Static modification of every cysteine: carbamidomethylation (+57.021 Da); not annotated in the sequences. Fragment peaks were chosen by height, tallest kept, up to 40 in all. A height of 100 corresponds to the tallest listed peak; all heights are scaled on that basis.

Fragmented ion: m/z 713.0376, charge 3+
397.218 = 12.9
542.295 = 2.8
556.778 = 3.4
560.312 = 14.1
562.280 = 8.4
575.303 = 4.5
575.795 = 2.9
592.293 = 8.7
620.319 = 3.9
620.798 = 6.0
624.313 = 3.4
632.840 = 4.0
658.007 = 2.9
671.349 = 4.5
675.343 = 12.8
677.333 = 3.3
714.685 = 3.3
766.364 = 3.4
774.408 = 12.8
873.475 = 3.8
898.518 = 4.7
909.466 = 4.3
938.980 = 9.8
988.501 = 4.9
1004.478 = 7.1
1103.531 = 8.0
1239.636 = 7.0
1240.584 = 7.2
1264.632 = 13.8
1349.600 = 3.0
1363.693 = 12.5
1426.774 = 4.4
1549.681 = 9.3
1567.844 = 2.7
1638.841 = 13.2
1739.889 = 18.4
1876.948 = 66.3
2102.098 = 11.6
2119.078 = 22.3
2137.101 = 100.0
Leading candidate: FIHTATLLHDDVVDGSQLR [0.99]
Formula: C94H149N27O30 | Precursor error: -2.5 ppm | Explained intensity: 70% | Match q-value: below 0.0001 | Residues whose order the peaks leave open: F1-I2, A5-T6, G15-R19
Peak identities:
| m/z | ion |
|---|---|
| 560.312 | y5 |
| 675.343 | y6 |
| 774.408 | y7 |
| 873.475 | y8 |
| 988.501 | y9 |
| 1103.531 | y10 |
| 1240.584 | y11 |
| 620.798 | y11 2+ |
| 677.333 | y12 2+ |
| 1638.841 | y15 |
| 1739.889 | y16 |
| 1876.948 | y17 |
| 938.980 | y17 2+ |
| 671.349 | b6 |
| 575.303 | b10 2+ |
| 1264.632 | b11 |
| 1363.693 | b12 |
| 2137.101 | precursor |

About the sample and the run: The biological source of the sample is Caulobacter vibrioides NA1000. Proteins were proteolysed with trypsin. Instrument of acquisition: timsTOF Pro.